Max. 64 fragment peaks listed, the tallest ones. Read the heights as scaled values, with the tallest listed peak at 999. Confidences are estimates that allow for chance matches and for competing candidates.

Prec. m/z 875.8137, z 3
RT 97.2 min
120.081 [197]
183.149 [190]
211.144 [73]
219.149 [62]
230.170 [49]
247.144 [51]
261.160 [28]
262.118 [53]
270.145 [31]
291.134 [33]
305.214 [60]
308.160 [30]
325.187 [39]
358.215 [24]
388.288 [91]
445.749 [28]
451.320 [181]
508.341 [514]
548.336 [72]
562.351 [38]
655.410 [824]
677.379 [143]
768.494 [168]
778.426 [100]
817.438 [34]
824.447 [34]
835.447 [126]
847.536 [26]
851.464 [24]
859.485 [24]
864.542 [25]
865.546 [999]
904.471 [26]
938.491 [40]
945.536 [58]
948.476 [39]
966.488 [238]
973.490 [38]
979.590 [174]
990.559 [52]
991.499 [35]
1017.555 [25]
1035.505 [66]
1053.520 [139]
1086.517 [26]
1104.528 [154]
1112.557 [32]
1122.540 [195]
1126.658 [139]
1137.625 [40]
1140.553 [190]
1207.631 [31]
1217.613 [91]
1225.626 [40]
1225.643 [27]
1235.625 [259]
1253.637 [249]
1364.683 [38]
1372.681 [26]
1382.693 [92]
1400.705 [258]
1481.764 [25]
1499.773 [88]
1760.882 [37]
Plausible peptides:
  DK(tmtpro)ETGMSSLFVFNPIFGK(tmtpro) (almost certain)
Modified residues: a TMTpro tag on K2 and a TMTpro tag on K18
Monoisotopic mass: 2624.4169 Da
Error: +0.9 ppm
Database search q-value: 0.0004
Protein: ER membrane protein complex subunit 1 (Emc1, A0A8I5ZYA8)
Protein positions: 596-613
Precursor neutral mass: 2624.419 Da
Residues the ladder does not order: D1-K2
Peaks accounted for:
mz,ion
451.320,y1
508.341,y2
655.410,y3
768.494,y4
865.546,y5
979.590,y6
1126.658,y7
548.336,b2
677.379,b3
778.426,b4
835.447,b5
966.488,b6
1053.520,b7
1140.553,b8
1253.637,b9
1400.705,b10
1499.773,b11
1760.882,b13
817.438,b5-H2O
948.476,b6-H2O
1035.505,b7-H2O
1122.540,b8-H2O
1235.625,b9-H2O
1382.693,b10-H2O
1481.764,b11-H2O
938.491,a6
1112.557,a8
1225.643,a9
183.149,int PI-CO
211.144,int PI
219.149,int FV-CO
247.144,int FV
261.160,int LF
262.118,int FN
325.187,int NPI
358.215,int PIF
562.351,int K(tmtpro)E
120.081,immonium F
305.214,whole tag

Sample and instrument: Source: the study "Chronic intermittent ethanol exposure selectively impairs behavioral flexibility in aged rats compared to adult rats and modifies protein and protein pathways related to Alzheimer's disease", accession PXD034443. Source species: Rattus norvegicus. Digestion protease: trypsin. The experiment used Q Exactive HF as its mass spectrometer.